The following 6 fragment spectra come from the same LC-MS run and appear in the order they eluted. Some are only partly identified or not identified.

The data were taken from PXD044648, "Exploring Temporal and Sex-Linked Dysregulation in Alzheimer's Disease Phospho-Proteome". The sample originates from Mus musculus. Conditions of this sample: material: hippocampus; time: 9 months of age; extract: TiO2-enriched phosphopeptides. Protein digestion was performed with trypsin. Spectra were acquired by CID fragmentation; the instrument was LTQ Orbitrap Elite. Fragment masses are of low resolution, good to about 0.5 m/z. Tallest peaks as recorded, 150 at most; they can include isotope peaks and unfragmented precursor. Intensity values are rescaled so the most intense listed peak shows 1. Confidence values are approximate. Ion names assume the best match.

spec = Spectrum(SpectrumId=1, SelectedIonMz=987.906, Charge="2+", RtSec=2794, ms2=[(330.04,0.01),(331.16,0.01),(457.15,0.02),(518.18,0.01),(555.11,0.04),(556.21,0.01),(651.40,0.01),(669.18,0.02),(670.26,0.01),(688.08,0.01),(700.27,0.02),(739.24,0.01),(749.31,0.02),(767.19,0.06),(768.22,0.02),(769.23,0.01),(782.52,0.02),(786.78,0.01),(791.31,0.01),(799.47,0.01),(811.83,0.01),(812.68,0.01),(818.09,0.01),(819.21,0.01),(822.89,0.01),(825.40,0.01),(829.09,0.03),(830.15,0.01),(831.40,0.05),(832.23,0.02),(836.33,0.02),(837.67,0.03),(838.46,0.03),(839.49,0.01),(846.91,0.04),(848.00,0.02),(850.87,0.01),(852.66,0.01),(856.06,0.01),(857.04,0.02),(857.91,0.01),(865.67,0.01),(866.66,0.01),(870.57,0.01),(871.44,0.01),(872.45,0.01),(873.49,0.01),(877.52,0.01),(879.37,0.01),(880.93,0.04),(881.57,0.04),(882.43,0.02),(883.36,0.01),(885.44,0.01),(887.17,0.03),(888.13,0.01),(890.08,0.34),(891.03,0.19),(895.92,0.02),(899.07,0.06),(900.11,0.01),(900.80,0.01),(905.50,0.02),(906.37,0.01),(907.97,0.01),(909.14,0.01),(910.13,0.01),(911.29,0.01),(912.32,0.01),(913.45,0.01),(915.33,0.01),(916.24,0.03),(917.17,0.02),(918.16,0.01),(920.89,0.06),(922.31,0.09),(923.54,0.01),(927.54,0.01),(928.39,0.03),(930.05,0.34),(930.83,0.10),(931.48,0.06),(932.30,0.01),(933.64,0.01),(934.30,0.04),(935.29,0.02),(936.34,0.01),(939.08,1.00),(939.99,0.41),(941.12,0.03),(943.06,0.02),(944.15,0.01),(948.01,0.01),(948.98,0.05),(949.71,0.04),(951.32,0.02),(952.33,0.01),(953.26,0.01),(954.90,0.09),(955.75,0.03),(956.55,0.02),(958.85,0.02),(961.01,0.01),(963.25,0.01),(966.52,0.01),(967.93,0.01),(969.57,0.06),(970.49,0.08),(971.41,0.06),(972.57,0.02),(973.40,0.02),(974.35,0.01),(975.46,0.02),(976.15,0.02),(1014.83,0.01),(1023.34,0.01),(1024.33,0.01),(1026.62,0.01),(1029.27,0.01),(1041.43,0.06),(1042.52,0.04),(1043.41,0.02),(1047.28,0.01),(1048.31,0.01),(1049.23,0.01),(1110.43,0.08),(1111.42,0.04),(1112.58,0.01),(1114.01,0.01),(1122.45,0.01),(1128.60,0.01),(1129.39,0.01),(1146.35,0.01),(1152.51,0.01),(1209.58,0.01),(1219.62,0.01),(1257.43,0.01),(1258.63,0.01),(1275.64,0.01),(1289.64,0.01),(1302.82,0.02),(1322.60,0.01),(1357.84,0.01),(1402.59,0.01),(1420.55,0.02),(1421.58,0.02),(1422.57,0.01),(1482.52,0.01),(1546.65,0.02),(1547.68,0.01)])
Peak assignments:
mz,ion
457.15,y(5)-H3PO4
555.11,y(5)
556.21,y(5) iso1
700.27,b(6)
767.19,y(7)
768.22,y(7) iso1
831.40,y(14) 2+
846.91,y(15)-H3PO4 2+
916.24,y(8)-H2O
917.17,y(8)-H2O iso1
928.39,b(8)
934.30,y(8)
935.29,y(8) iso1
939.08,p-H3PO4 2+
1041.43,b(9)
1042.52,b(9) iso1
1110.43,b(10)-H3PO4
1111.42,b(10)-H3PO4 iso1
Candidates:
#1 SPERTEEVLS(+79.97)PDGS(+79.97)PSK: very likely
#2 SPERTEEVLS(+79.97)PDGSPS(+79.97)K: long shot
The site of the modification is ambiguous.
Modified residues: phosphorylation on S10 and phosphorylation on S14
Measured neutral mass: 1973.797 Da

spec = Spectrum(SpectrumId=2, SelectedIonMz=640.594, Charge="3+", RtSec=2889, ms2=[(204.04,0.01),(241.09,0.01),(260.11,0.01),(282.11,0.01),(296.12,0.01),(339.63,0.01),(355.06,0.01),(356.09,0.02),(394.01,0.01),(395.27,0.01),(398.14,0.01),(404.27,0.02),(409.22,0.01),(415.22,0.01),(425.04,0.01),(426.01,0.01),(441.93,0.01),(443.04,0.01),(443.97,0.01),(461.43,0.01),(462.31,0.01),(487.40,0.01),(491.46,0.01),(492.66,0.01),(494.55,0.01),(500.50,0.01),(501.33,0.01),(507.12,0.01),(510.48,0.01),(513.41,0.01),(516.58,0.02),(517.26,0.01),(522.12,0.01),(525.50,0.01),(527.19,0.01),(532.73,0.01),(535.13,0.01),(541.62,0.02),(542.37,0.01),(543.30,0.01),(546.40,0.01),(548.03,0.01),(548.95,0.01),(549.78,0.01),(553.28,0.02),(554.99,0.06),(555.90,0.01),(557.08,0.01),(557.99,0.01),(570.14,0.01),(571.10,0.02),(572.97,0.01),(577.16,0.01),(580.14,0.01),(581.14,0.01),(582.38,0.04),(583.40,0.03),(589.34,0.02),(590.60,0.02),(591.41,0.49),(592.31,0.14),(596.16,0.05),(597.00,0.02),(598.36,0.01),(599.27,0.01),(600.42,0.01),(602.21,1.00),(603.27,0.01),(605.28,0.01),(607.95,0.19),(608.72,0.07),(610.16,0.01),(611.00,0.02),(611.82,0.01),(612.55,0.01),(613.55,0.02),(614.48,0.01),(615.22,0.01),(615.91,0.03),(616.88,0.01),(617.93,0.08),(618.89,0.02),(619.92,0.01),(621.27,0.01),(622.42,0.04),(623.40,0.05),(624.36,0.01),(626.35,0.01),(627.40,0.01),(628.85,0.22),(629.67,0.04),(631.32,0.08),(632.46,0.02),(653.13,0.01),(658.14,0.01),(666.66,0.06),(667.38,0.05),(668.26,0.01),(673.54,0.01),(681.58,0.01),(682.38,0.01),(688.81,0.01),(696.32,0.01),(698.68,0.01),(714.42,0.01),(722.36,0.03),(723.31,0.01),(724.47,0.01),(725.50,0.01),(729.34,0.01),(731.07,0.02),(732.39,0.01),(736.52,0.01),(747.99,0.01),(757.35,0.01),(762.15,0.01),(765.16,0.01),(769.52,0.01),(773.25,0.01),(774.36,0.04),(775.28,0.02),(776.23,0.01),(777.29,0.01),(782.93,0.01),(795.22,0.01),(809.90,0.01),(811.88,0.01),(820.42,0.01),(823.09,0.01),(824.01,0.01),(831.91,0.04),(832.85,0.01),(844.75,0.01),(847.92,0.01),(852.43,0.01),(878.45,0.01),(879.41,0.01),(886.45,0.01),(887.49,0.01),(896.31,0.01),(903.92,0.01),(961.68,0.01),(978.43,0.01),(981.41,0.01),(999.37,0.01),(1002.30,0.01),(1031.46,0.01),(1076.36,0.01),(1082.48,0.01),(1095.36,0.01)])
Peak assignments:
mz,ion
404.27,y(6) 2+
607.95,p-H3PO4 3+
617.93,y(11)-H3PO4 2+
666.66,y(11) 2+
731.07,y(12) 2+
774.36,y(13) 2+
831.91,y(14) 2+
Candidates:
#1 QEDSQGS(+79.97)GEDEDFIRK: very likely
Modified residues: phosphorylation on S7
Measured neutral mass: 1918.760 Da

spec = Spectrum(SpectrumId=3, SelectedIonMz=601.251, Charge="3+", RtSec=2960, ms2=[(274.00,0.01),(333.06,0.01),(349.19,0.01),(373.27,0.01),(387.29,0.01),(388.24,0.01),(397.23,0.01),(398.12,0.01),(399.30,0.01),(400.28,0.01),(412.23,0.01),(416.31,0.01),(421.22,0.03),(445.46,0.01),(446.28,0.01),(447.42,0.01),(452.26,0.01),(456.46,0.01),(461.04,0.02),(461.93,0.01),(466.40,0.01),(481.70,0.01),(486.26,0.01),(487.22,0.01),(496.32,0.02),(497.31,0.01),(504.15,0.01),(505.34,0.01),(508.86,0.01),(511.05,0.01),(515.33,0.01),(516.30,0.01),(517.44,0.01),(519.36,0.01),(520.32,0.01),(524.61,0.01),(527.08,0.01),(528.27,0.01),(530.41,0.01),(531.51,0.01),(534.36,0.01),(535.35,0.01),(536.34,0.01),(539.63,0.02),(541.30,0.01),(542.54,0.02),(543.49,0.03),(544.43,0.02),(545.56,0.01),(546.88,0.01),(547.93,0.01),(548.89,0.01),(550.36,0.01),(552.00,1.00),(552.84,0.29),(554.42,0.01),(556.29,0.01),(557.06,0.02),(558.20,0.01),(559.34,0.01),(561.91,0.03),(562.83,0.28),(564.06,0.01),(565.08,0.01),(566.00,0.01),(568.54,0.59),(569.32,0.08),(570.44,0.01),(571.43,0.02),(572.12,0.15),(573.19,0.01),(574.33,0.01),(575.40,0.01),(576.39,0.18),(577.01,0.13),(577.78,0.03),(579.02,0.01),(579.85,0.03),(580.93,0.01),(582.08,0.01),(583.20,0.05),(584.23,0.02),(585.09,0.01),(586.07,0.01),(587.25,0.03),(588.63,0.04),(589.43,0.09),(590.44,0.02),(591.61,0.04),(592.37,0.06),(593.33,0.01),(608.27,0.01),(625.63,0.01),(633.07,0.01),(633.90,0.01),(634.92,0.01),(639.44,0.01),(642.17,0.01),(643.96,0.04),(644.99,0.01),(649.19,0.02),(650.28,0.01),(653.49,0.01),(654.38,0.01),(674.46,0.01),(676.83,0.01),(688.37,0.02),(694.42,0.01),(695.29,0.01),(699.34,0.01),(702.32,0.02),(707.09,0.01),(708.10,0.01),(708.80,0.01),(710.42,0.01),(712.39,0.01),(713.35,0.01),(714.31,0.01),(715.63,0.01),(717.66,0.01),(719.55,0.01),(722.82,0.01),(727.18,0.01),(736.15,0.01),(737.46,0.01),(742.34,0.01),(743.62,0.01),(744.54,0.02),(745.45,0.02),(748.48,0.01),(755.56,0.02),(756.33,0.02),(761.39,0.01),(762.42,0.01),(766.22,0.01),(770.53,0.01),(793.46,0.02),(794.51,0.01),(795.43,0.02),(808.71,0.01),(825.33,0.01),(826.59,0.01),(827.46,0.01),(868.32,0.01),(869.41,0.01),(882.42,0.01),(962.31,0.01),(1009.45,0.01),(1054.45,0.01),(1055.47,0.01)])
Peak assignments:
mz,ion
557.06,b(12)-H3PO4 2+
568.54,p-H3PO4 3+
577.01,b(11) 2+
579.85,y(11) 2+
587.25,b(5)
592.37,y(5)
593.33,y(5) iso1
643.96,y(13) 2+
793.46,y(8)
794.51,y(8) iso1
Candidates:
#1 IC(+57.02)LEAGS(+79.97)PTGSGDQSSR: very likely
Modified residues: carbamidomethylation on C2 and phosphorylation on S7
Measured neutral mass: 1800.731 Da

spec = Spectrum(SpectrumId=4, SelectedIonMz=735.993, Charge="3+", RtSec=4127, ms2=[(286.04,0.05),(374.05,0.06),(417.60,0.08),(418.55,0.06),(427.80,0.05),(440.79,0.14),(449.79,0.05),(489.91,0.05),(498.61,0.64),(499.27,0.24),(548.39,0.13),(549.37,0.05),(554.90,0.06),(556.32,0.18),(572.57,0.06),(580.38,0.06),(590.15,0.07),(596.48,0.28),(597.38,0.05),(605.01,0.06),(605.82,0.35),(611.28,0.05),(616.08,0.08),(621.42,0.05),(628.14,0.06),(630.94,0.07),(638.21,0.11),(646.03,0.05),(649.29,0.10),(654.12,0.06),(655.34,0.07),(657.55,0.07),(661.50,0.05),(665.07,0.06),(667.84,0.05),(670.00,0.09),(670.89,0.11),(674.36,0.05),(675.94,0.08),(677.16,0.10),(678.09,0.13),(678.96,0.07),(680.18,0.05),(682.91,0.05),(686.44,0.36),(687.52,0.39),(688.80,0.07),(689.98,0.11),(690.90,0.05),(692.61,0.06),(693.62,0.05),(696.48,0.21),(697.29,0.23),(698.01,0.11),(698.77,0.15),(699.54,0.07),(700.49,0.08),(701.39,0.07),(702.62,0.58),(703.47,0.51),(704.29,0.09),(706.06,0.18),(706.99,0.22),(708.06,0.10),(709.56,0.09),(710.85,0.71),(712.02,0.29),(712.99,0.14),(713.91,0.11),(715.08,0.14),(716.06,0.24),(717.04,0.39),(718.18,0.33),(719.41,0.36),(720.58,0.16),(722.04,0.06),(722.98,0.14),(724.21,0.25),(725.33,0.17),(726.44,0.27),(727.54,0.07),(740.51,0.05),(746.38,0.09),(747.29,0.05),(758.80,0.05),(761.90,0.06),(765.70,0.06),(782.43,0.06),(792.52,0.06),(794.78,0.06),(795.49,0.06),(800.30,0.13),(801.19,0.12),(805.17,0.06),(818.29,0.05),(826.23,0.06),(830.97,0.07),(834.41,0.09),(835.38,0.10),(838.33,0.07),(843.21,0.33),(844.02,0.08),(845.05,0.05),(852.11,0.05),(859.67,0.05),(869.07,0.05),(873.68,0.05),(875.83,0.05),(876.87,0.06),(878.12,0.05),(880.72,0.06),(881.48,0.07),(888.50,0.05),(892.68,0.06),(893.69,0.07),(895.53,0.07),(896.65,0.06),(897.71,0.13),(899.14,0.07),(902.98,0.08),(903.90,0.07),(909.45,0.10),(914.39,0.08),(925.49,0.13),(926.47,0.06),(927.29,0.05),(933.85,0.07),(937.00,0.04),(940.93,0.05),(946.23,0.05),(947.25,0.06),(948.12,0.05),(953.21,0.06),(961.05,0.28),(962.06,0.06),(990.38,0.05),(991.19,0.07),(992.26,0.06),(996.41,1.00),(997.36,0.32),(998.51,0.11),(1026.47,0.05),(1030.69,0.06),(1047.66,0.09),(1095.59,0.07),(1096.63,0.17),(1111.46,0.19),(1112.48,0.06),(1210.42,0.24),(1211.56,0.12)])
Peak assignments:
mz,ion
286.04,b(3)
498.61,y(9) 2+
548.39,y(10) 2+
556.32,b(10) 2+
605.82,b(11) 2+
611.28,b(6)
961.05,y(17) 2+
996.41,y(9)
997.36,y(9) iso1
1095.59,y(10)
1111.46,b(10)
1112.48,b(10) iso1
1210.42,b(11)
1211.56,b(11) iso1
Candidates:
#1 DVAPPMEEEIVPGNDTTS(+79.97)PK: likely
#2 DVAPPMEEEIVPGNDT(+79.97)TSPK: long shot
#3 DVAPPMEEEIVPGNDTT(+79.97)SPK: long shot
The site of the modification is ambiguous.
Measured neutral mass: 2204.957 Da

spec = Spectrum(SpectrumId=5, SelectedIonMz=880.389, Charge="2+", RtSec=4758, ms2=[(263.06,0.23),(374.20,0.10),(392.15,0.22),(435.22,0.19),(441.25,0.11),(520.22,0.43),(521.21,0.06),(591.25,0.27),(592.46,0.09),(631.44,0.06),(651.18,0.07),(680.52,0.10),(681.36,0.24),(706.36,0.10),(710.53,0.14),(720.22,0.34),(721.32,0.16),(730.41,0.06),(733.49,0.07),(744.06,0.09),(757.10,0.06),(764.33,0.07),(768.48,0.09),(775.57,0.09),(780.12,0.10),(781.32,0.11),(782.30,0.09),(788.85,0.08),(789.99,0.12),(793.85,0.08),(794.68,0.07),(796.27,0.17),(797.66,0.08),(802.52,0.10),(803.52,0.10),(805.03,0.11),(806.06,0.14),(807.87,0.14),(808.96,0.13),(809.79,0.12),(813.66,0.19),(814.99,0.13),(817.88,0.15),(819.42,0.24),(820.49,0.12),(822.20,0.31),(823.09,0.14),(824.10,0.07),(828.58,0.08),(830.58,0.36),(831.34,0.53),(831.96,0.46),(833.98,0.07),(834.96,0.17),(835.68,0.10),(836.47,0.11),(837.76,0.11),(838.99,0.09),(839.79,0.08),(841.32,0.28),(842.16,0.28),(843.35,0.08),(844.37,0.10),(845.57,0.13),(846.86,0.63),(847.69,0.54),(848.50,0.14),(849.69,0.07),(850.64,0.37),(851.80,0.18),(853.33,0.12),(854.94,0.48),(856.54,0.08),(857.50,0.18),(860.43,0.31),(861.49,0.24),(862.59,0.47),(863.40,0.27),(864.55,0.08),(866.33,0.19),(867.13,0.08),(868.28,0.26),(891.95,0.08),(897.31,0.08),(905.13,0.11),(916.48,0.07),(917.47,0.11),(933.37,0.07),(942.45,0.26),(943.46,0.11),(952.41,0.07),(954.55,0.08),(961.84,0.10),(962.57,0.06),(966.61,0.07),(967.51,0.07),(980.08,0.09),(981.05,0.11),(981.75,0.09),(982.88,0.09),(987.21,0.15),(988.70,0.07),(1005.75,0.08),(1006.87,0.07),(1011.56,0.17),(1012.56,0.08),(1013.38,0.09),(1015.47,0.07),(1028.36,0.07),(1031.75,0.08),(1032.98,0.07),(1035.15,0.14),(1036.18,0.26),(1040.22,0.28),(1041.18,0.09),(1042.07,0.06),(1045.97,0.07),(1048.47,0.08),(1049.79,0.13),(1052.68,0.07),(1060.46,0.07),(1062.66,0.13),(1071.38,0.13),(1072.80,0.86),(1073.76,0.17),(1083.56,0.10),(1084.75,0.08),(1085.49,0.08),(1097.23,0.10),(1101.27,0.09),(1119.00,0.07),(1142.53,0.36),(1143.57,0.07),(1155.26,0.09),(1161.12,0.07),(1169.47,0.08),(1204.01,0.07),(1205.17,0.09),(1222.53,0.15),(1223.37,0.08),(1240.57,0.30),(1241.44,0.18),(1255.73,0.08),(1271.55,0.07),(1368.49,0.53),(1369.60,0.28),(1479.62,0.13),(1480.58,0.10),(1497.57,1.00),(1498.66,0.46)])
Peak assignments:
mz,ion
263.06,y(2)
392.15,y(3)
520.22,y(4)
521.21,y(4) iso1
591.25,y(5)
720.22,y(6)
721.32,y(6) iso1
819.42,y(7)
820.49,y(7) iso1
831.34,p-H3PO4 2+
942.45,b(9)-H3PO4
943.46,b(9)-H3PO4 iso1
1071.38,b(10)-H3PO4
1085.49,y(9)
1142.53,b(11)-H3PO4
1143.57,b(11)-H3PO4 iso1
1169.47,b(10)
1368.49,b(12)
1369.60,b(12) iso1
1479.62,b(13)-H2O
1497.57,b(13)
1498.66,b(13) iso1
Candidates:
#1 DTTDELS(+79.97)VVEAKEPF: long shot
#2 DT(+79.97)TDELSVVEAKEPF: long shot
#3 DTT(+79.97)DELSVVEAKEPF: long shot
The site of the modification is ambiguous.
Measured neutral mass: 1758.763 Da

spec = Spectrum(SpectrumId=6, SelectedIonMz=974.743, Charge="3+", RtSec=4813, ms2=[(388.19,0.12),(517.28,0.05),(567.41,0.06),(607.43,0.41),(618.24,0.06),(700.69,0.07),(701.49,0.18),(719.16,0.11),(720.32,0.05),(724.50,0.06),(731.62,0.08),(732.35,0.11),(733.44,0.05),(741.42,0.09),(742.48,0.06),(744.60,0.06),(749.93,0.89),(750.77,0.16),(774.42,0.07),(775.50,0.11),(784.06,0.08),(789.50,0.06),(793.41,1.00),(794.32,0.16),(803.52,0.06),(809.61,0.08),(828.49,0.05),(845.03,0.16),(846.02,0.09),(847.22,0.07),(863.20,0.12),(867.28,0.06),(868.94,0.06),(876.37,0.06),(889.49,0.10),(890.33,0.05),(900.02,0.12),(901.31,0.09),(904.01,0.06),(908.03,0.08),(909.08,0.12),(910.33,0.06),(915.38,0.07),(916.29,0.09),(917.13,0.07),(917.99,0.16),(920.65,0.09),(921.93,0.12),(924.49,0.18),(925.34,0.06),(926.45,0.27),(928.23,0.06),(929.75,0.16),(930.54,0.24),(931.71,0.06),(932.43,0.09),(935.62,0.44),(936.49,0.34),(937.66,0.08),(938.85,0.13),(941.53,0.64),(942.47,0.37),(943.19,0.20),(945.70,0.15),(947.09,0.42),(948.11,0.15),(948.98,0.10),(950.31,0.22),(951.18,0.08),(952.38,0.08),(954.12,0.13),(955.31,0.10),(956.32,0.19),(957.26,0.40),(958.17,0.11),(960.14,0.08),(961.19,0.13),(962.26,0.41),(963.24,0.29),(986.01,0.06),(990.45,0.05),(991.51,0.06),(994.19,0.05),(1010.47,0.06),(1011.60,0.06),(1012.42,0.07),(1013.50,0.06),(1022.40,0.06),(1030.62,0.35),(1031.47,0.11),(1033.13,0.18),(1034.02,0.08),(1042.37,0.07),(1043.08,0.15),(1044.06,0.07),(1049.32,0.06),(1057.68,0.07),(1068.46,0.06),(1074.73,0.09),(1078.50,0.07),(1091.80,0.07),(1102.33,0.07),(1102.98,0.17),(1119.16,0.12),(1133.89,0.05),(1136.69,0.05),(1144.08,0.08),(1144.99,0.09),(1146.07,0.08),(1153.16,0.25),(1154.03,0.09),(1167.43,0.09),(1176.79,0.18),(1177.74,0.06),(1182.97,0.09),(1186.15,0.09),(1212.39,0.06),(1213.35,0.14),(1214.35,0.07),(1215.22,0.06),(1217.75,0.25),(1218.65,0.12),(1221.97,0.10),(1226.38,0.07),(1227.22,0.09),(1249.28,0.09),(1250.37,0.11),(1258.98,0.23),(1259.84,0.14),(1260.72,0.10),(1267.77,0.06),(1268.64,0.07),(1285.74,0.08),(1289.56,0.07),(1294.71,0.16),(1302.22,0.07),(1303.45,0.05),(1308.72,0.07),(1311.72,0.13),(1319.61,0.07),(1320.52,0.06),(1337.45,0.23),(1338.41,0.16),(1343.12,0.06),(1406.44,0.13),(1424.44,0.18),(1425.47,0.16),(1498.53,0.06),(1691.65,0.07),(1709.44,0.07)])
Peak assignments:
mz,ion
388.19,y(4)
517.28,y(5)-H2O
607.43,y(11) 2+
701.49,y(13) 2+
719.16,b(6)
720.32,b(6) iso1
744.60,y(15)-H3PO4 2+
749.93,y(14) 2+
793.41,y(15) 2+
863.20,b(8)
904.01,b(17) 2+
932.43,b(9)-H3PO4
947.09,y(18) 2+
1030.62,y(19) 2+
1144.08,b(21) 2+ or y(22)-H2O 2+
1153.16,y(22) 2+
1213.35,y(11)
1214.35,y(11) iso1
1258.98,b(23)-H2O 2+ or y(24)-H3PO4 2+
1311.72,b(24) 2+
1319.61,b(12)-H2O
1320.52,b(12)-H2O iso1
1337.45,b(12)
1338.41,b(12) iso1
1498.53,y(14)
Candidates:
#1 GYSYFTGSS(+79.97)PPLSPSTPSES(+79.97)PTFSPGK: toss-up
#2 GYSYFTGSS(+79.97)PPLSPSTPS(+79.97)ESPTFSPGK: long shot
#3 GYSYFT(+79.97)GSSPPLSPSTPSES(+79.97)PTFSPGK: long shot
#4 GYSYFTGS(+79.97)SPPLSPSTPSES(+79.97)PTFSPGK: long shot
The site of the modification is ambiguous.
Measured neutral mass: 2921.207 Da